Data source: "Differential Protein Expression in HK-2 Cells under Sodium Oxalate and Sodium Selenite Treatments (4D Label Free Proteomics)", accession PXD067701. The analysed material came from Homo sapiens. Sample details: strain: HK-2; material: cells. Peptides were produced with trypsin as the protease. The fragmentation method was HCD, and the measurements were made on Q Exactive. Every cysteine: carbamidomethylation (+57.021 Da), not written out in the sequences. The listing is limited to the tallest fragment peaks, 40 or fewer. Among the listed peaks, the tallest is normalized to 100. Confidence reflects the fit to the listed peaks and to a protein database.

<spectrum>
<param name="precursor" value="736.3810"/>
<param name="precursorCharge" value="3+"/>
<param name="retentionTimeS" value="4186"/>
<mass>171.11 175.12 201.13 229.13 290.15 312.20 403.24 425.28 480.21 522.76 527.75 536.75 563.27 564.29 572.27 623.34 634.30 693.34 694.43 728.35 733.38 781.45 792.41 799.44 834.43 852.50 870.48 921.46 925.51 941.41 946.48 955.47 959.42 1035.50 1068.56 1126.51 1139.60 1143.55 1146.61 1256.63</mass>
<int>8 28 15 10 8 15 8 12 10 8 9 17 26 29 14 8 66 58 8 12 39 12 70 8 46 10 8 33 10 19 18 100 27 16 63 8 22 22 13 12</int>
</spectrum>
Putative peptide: TPLLSSLSATSNNSTVACIDR
Estimated probability: 99%
Modified residues: only the fixed ones
Theoretical neutral mass: 2206.0900 Da
Explained intensity: 36%
From protein: Epidermal growth factor receptor (EGFR, P00533)
Protein positions: 1032-1052
Taxon: Homo sapiens
Precursor neutral mass: 2206.121 Da
Fragment matches: 175.12 [y1 +R], 290.15 [y2 +D], 403.24 [y3 +I], 563.27 [y4 +C], 634.30 [y5 +A], 733.38 [y6 +V], 834.43 [y7 +T], 921.46 [y8 +S], 1035.50 [y9 +N], 312.20 [b3 +TPL], 425.28 [b4 +L], 694.43 [b7-18], 781.45 [b8-18], 852.50 [b9-18], 171.11 [a2]